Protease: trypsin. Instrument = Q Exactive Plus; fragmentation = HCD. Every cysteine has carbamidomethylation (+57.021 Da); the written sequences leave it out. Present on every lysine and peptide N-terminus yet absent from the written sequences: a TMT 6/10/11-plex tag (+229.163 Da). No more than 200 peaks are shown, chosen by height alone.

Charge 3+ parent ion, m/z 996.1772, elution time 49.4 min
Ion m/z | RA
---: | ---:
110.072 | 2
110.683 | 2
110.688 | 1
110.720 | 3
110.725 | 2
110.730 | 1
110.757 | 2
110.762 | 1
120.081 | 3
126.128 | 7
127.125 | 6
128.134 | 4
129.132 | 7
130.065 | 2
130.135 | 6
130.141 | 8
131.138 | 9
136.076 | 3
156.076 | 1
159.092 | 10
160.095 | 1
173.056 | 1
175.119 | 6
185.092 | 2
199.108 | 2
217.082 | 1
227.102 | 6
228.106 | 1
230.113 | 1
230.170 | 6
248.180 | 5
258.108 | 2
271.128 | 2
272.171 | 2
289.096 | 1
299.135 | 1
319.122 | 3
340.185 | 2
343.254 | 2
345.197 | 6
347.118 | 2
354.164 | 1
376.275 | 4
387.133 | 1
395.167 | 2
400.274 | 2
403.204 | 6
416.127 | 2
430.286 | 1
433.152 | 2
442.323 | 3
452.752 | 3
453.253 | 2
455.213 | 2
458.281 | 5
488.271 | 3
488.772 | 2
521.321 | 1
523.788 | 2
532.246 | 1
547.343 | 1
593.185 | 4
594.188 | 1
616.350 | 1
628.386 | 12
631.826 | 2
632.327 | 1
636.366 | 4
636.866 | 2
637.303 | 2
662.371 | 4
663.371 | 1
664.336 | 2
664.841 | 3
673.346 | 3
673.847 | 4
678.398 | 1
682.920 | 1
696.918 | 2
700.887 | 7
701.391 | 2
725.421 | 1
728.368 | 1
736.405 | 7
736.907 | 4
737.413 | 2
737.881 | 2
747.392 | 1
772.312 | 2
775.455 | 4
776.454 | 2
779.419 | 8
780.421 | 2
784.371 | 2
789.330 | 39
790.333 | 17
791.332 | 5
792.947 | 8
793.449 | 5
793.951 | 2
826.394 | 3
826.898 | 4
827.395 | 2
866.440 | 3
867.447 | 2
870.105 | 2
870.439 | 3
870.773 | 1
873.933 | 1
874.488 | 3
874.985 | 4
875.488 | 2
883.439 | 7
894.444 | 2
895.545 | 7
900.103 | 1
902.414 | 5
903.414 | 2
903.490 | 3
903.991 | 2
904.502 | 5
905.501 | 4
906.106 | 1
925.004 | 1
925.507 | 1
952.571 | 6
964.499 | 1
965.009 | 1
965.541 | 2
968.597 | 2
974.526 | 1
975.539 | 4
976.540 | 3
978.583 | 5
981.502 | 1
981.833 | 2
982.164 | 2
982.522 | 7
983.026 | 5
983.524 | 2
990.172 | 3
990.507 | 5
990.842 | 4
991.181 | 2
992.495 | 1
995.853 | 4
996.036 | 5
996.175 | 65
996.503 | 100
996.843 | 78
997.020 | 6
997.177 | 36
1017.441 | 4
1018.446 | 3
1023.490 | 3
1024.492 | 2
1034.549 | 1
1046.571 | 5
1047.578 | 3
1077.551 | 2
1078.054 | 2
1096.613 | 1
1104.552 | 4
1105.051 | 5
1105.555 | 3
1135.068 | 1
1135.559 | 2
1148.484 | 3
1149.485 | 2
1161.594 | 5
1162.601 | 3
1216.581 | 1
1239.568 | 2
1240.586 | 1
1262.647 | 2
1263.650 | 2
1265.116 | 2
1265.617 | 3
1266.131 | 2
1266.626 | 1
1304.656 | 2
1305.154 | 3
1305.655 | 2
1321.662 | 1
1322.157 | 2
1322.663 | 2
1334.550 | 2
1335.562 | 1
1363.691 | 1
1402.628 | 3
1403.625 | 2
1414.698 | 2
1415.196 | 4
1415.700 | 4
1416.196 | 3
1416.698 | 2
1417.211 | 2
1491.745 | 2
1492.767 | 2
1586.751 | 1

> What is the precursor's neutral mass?
A neutral mass of 2985.510 Da follows from (m/z − 1.00728) × 3.

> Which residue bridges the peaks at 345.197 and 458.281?
For a gap of 113.084, the match is leucine or isoleucine (L/I), with residue mass 113.084.

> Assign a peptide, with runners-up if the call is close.
DLPEKTEEALYTDEDGTLWFR
Certainty: firm, 99%

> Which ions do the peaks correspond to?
{"175.119": "y1 +R", "779.419": "y6", "894.444": "y7 +D", "1023.490": "y8 +E", "1239.568": "y10 +TD", "1402.628": "y11 +Y", "1586.751": "y13 +AL", "1265.116": "y19++", "1321.662": "y20++ +L", "345.197": "b1 +D", "458.281": "b2 +L", "521.321": "b5++ +PEK", "636.366": "b7++ +TE", "700.887": "b8++ +E", "736.405": "b9++ +A", "792.947": "b10++ +L", "874.488": "b11++ +Y", "925.004": "b12++ +T", "982.522": "b13++ +D", "1104.552": "b15++ +ED", "430.286": "a2", "990.172": "parent-H2O+++", "996.175": "parent+++", "340.185": "int(LPE)", "120.081": "imm. F", "136.076": "imm. Y", "159.092": "imm. W", "230.170": "whole tag", "126.128": "reporter ion", "127.125": "reporter ion", "128.134": "reporter ion", "129.132": "reporter ion", "130.135": "reporter ion", "130.141": "reporter ion", "131.138": "reporter ion", "160.095": "imm. W isotope", "636.866": "b7++ isotope", "701.391": "b8++ isotope", "736.907": "b9++ isotope", "737.413": "b9++ 2nd isotope", "780.421": "y6 isotope", "793.449": "b10++ isotope", "793.951": "b10++ 2nd isotope", "874.985": "b11++ isotope", "875.488": "b11++ 2nd isotope", "925.507": "b12++ isotope", "983.026": "b13++ isotope", "983.524": "b13++ 2nd isotope", "990.507": "parent-H2O+++ isotope", "990.842": "parent-H2O+++ 2nd isotope", "991.181": "parent-H2O+++ 3rd isotope", "996.503": "parent+++ isotope", "996.843": "parent+++ 2nd isotope", "997.177": "parent+++ 3rd isotope", "1024.492": "y8 isotope", "1105.051": "b15++ isotope", "1105.555": "b15++ 2nd isotope", "1265.617": "y19++ isotope", "1322.157": "y20++ isotope", "1322.663": "y20++ 2nd isotope", "1403.625": "y11 isotope"}

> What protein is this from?
Carrier domain-containing protein (E8L03_10420, A0ABX6NFG6), residues 415 to 435; number of other genes with the same peptide: 1.